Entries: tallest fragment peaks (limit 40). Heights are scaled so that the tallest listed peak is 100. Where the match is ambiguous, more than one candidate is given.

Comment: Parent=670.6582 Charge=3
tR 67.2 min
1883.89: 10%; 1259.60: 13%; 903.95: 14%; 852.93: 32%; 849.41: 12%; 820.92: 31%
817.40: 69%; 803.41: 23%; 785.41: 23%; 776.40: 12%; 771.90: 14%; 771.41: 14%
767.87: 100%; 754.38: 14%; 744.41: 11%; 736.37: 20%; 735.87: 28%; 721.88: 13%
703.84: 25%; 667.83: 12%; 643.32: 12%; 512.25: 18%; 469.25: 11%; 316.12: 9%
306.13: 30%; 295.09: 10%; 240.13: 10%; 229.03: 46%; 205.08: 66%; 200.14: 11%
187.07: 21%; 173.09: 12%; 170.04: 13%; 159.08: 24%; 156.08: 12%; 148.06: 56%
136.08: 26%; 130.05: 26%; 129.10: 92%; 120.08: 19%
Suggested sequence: KM[Oxidation]KGDYYRYLAEVATGE
Confidence: fairly high
PTMs: oxidation on M2 | Molecular formula: C89H136N22O29S | Bonds covered: 6 of 16 | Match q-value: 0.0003 | Taxon: Homo sapiens | Neutral mass: 2008.953 Da
What each peak is: y1-H2O = 130.05; immonium Y = 136.08; y1 = 148.06; int. TG = 159.08; int. AT = 173.09; y2-H2O = 187.07; y2 = 205.08; y3 = 306.13; b10++ = 667.83; b12++ = 767.87; b13++ = 817.40; b14++ = 852.93

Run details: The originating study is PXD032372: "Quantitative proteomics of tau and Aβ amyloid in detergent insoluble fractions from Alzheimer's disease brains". Organism: Homo sapiens. The sample: material: frontal cortex; clinical group: Alzheimer's disease. Enzymatic digestion was performed using Lys-N. Setup: Orbitrap Eclipse, HCD.